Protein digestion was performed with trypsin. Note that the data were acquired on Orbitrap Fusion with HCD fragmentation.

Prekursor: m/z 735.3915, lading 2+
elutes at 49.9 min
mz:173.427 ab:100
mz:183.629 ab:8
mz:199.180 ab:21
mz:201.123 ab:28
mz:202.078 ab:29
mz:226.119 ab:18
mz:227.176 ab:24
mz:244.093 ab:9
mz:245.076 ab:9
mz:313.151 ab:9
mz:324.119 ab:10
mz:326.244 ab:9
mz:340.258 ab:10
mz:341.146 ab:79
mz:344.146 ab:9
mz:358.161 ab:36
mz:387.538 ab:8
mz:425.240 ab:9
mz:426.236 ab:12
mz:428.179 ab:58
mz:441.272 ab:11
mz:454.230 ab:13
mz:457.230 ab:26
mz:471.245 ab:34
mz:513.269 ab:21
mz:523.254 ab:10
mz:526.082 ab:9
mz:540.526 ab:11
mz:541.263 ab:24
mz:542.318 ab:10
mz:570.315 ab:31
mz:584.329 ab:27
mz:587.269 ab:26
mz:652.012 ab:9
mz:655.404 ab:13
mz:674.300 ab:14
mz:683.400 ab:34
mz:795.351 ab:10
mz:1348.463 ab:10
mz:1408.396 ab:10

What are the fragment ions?
341.146 internal PQD; 428.179 internal SPQD; 358.161 internal DEL; 683.400 b6; 471.245 internal DELI; 570.315 b5; 587.269 y5; 457.230 internal LVDE; 227.176 b2; 199.180 a2; 674.300 y6; 454.230 internal PQDI; 655.404 a6; 426.236 internal ISPQ; 441.272 b4; 542.318 a5; 344.146 y3-H2O; 326.244 b3; 313.151 internal SPQ

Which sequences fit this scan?
LLVDELISPQDID (0.99)

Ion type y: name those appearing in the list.
y5 and y6.

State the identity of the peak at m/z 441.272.
m/z: 441.272 | Ion: b4 | Description: the first 4 residues (LLVD), charge 1+

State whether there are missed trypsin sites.
Zero.

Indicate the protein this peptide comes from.
Phosphorylase b kinase regulatory subunit (LOC106587291, A0A1S3PTJ6, Salmo salar), residues 482 to 494; the same sequence is also encoded elsewhere (other genes: 1).